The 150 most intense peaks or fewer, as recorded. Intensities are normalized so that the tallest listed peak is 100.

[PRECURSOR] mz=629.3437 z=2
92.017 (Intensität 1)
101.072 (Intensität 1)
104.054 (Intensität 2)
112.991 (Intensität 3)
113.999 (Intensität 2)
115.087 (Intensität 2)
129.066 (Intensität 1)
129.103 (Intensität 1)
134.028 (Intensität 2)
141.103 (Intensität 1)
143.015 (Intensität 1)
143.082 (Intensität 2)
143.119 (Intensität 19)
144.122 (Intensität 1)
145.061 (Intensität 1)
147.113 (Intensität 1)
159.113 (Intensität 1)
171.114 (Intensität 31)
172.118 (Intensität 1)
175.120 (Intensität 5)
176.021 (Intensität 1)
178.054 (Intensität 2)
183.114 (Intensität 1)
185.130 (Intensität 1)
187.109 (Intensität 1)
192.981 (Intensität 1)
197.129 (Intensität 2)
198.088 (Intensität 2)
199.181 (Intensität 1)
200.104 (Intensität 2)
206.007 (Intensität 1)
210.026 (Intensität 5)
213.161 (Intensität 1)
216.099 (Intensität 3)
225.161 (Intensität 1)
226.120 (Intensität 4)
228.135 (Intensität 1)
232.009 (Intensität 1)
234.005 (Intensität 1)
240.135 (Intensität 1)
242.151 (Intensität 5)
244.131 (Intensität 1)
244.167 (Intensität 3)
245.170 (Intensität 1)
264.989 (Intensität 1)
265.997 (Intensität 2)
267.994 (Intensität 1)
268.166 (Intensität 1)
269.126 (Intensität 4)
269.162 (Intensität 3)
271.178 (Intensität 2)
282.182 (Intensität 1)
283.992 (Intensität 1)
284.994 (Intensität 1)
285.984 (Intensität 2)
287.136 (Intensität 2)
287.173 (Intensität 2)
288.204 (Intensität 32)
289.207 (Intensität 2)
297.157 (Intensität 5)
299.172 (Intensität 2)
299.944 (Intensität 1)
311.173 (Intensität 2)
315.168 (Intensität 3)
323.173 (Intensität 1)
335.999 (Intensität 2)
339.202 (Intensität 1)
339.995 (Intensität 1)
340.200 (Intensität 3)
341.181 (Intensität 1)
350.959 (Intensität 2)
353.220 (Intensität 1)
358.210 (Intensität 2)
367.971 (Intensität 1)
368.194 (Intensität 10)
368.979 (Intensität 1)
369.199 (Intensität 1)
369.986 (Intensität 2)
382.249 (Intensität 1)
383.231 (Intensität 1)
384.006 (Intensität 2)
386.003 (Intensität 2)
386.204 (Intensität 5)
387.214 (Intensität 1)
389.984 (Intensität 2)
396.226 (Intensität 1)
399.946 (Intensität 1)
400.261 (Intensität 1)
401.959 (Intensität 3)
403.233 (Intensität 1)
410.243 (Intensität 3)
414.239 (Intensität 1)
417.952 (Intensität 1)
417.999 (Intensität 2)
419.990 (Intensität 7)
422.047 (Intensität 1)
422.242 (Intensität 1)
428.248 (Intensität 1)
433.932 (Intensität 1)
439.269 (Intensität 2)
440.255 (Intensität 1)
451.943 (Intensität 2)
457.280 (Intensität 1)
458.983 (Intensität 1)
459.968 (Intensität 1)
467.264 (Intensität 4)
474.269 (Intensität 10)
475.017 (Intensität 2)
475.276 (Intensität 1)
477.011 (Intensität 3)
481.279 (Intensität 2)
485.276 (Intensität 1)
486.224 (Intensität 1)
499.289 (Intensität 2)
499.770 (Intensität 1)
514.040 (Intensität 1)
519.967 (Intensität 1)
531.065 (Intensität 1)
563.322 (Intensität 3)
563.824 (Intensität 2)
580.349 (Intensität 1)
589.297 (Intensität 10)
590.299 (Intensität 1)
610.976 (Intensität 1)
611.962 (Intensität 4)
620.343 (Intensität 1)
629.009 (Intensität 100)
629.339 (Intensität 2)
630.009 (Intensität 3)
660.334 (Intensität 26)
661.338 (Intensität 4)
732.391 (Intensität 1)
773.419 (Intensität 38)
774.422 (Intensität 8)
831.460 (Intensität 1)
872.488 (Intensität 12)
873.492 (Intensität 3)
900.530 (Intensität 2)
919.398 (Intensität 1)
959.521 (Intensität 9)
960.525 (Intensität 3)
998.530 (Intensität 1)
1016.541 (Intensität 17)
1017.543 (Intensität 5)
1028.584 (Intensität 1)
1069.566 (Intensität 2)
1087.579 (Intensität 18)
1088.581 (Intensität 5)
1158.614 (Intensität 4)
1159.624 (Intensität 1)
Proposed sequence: VAAGSVLADADIR (prob. 0.99)
Modifications: none
Chemical formula: C53H92N16O19
Precursor mass error: +0.3 ppm
Explained intensity: 57%
Bond coverage: 12 of 12
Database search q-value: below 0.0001
Observed mass: 1256.673 Da
Peak identities: 101.072 AG-CO internal; 115.087 AA-CO internal; 129.066 AG internal; 143.082 AA internal; 143.119 a2+; 144.122 a2+ isotope; 145.061 GS internal; 159.113 SV-CO internal; 171.114 b2+; 172.118 b2+ isotope; 175.120 y1+; 185.130 LA internal; 187.109 SV internal; 198.088 AGS-H2O internal; 200.104 AAG internal; 213.161 VL internal; 216.099 AGS internal; 226.120 GSV-H2O internal; 242.151 b3+; 244.131 GSV internal; 271.178 y2-NH3+; 287.136 AAGS internal; 288.204 y2+; 289.207 y2+ isotope; 299.172 b4+; 315.168 AGSV internal; 358.210 a5+; 368.194 b5-H2O+; 369.199 b5-H2O+ isotope; 386.204 b5+; 387.214 y7++; 403.233 y3+; 457.280 a6+; 467.264 b6-H2O+; 474.269 y4+; 475.276 y4+ isotope; 485.276 b6+; 499.770 y10-H2O++; 580.349 b7-H2O+; 589.297 y5+; 590.299 y5+ isotope; 620.343 p-H2O++; 660.334 y6+; 661.338 y6+ isotope; 773.419 y7+; 774.422 y7+ isotope; 872.488 y8+; 873.492 y8+ isotope; 959.521 y9+; 960.525 y9+ isotope; 998.530 y10-H2O+; 1016.541 y10+; 1017.543 y10+ isotope; 1069.566 y11-H2O+; 1087.579 y11+; 1088.581 y11+ isotope; 1158.614 y12+; 1159.624 y12+ isotope

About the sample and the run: The proteins had been digested by trypsin. The experiment used Q Exactive as its mass spectrometer.